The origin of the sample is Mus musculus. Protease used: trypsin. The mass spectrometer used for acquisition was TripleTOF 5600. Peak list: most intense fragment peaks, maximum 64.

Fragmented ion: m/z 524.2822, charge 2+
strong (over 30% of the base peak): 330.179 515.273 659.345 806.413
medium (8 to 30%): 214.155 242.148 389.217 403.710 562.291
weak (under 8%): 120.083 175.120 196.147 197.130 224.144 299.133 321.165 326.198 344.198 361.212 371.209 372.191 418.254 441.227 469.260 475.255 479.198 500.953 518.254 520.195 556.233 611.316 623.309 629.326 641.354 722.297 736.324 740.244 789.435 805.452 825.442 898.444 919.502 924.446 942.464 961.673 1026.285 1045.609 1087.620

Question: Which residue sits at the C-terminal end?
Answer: Arginine, written R.

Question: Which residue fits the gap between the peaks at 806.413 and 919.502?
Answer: The step is 113.089; leucine or isoleucine (L/I) has residue mass 113.084 and matches it.

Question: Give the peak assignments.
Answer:
* 659.345 = y7
* 515.273 = prec-H2O^2+
* 806.413 = y8
* 330.179 = y7^2+
* 562.291 = y6
* 389.217 = b3
* 242.148 = b2
* 403.710 = y8^2+
* 214.155 = a2
* 120.083 = immonium F
* 475.255 = y5
* 371.209 = b3-H2O
* 361.212 = y3
* 372.191 = b3-NH3
* 919.502 = y9
* 344.198 = y3-NH3
* 175.120 = y1
* 299.133 = PSGG internal

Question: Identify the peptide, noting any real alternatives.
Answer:
1. QLFPSGGSVR - very high

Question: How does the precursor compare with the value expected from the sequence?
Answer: m/z calculated: 524.2827. Resulting error: -1.0 ppm.

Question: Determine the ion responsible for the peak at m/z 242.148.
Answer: m/z 242.148 is assigned as b2, that is, the first 2 residues (QL), charge 1+.

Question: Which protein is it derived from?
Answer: Laminin subunit alpha-5 (Lama5, Q61001), residues 3083 to 3092 (not unique: other genes encoding it, 2).